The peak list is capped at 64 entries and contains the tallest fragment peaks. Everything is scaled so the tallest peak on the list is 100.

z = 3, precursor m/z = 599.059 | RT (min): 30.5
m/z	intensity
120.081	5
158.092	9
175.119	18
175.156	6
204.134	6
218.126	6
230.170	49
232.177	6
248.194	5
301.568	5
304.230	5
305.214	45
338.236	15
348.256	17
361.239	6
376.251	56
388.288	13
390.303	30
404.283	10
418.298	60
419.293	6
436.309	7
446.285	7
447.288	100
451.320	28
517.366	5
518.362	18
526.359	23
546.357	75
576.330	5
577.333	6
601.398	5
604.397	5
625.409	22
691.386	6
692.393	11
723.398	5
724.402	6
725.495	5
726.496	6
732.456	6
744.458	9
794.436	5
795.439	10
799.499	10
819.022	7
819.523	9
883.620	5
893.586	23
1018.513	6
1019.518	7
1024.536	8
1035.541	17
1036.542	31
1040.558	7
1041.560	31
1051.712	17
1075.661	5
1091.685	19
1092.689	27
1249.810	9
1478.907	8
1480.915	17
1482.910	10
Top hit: [TMTpro]-AAVPTPAK[TMTpro]K[TMTpro]
Match confidence: confident
Explained intensity: 43%
Bonds covered: 6 of 8
Residues whose order the peaks leave open: P4-T5, P6-A7
Fragment matches:
120.081	5	?
158.092	9	?
175.119	18	?
175.156	6	?
204.134	6	?
218.126	6	?
230.170	49	?
232.177	6	?
248.194	5	?
301.568	5	?
304.230	5	?
305.214	45	cleaved tag
338.236	15	?
348.256	17	a1+
361.239	6	?
376.251	56	b1+
388.288	13	?
390.303	30	?
404.283	10	?
418.298	60	?
419.293	6	a2+
436.309	7	?
446.285	7	?
447.288	100	b2+
451.320	28	y1+
517.366	5	?
518.362	18	a3+
526.359	23	y4++
546.357	75	b3+
576.330	5	?
577.333	6	?
601.398	5	int(PAK[TMTpro])
604.397	5	?
625.409	22	y6++
691.386	6	?
692.393	11	?
723.398	5	?
724.402	6	?
725.495	5	?
726.496	6	?
732.456	6	?
744.458	9	b5+
794.436	5	?
795.439	10	?
799.499	10	int(PTPAK[TMTpro])
819.022	7	?
819.523	9	?
883.620	5	y2+
893.586	23	?
1018.513	6	?
1019.518	7	?
1024.536	8	?
1035.541	17	?
1036.542	31	?
1040.558	7	?
1041.560	31	?
1051.712	17	y4+
1075.661	5	?
1091.685	19	?
1092.689	27	?
1249.810	9	y6+
1478.907	8	?
1480.915	17	?
1482.910	10	?

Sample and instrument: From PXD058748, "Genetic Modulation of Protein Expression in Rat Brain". organism=Rattus norvegicus. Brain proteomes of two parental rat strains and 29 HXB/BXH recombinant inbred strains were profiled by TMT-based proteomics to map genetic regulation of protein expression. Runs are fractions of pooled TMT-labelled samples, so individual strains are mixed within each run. The sample: material: whole brain. Proteins were cut into peptides with trypsin. The instrument was Orbitrap Fusion, and the fragmentation method was HCD.